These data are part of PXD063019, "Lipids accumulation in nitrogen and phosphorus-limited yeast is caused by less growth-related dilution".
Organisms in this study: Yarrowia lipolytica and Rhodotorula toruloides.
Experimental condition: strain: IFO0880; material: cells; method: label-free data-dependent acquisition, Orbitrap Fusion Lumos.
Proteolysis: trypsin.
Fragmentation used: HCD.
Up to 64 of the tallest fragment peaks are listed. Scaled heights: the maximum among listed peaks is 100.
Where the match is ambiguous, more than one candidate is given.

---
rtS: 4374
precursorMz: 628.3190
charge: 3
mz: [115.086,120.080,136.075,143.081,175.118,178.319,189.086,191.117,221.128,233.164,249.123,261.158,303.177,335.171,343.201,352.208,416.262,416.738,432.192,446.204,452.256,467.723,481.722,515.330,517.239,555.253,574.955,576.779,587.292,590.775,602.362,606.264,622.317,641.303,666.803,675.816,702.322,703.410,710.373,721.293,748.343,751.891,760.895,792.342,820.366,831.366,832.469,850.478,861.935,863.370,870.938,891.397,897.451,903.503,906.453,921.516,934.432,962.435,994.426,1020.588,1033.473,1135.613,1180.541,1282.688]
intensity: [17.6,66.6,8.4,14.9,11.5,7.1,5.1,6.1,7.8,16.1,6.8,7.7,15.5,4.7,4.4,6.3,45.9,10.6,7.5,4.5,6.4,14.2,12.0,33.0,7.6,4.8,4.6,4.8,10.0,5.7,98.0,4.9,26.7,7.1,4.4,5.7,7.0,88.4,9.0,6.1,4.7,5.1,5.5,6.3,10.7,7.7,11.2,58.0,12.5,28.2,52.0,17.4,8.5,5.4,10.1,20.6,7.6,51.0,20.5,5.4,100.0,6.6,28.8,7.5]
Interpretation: AAGYTHFDVAFTSVLQR - 0.99
Elemental formula: C86H127N23O25
Bond coverage: 15 of 16
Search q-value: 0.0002
Precursor neutral mass: 1881.935 Da
Order taken from the database: G3-Y4
Assigned peaks: 115.086 a2 | 120.080 Imm-F | 136.075 Imm-Y | 143.081 b2 | 175.118 y1 | 189.086 TS internal | 221.128 FT-CO internal | 249.123 FT internal | 303.177 y2 | 343.201 y6-H2O^2+ | 352.208 y6^2+ | 416.262 y3 | 416.738 y7-H2O^2+ | 432.192 b8^2+ | 446.204 b5-H2O | 452.256 y8-H2O^2+ | 481.722 b9^2+ | 515.330 y4 | 517.239 b10^2+ | 590.775 b11^2+ | 602.362 y5 | 622.317 precursor-H2O^3+ | 641.303 b12^2+ | 675.816 b13-H2O^2+ | 703.410 y6 | 710.373 y12^2+ | 748.343 b7 | 751.891 y13-H2O^2+ | 760.895 y13^2+ | 832.469 y7-H2O | 850.478 y7 | 861.935 y15-H2O^2+ | 863.370 b8 | 870.938 y15^2+ | 897.451 y16-H2O^2+ | 903.503 y8-H2O | 906.453 y16^2+ | 921.516 y8 | 962.435 b9 | 1020.588 y9 | 1033.473 b10 | 1135.613 y10 | 1180.541 b11 | 1282.688 y11